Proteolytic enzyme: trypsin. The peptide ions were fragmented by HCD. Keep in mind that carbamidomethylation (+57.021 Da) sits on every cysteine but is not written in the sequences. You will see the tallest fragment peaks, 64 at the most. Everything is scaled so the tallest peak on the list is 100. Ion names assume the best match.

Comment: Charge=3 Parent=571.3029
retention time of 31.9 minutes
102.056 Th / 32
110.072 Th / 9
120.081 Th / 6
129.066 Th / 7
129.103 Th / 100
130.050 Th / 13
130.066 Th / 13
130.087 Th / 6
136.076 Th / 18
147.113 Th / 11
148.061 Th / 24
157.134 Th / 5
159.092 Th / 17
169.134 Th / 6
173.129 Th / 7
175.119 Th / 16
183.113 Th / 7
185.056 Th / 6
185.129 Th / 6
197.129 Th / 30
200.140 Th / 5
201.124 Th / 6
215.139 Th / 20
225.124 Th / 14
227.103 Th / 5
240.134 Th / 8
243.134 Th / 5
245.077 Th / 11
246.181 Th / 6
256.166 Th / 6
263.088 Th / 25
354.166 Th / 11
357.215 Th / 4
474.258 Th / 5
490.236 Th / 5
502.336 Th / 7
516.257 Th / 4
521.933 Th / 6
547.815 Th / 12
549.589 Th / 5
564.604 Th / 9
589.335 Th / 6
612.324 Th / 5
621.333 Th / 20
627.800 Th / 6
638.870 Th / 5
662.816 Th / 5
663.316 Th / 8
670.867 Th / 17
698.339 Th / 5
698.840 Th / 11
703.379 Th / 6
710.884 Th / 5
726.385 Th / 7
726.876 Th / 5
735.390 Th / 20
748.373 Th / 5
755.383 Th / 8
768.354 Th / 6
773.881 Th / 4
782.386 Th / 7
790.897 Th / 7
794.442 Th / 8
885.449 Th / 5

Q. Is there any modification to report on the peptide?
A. Yes. Modification list: oxidation on M5.

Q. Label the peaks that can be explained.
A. [(147.11, "y1"), (246.18, "y2"), (502.34, "y5"), (794.44, "y7"), (547.82, "y10 2+"), (621.33, "y11 2+"), (670.87, "y12 2+"), (735.39, "y13 2+"), (243.13, "b2"), (129.10, "y1-H2O"), (130.09, "y1-NH3"), (589.34, "y11-CH4SO 2+"), (612.32, "y11-H2O 2+"), (638.87, "y12-CH4SO 2+"), (726.39, "y13-H2O 2+"), (726.88, "y13-NH3 2+"), (225.12, "b2-H2O"), (354.17, "b3-H2O"), (102.06, "a1"), (215.14, "a2"), (136.08, "Imm-Y")]

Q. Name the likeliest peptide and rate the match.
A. ELEVM[+15.9949]TAKYEGAKVK
Confidence in the match: almost certain, 99%

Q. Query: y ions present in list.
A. y1, y2, y5, y7, y10, y11, y12 and y13.

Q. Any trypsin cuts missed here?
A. 2, on the C-terminal side of K8 and K13.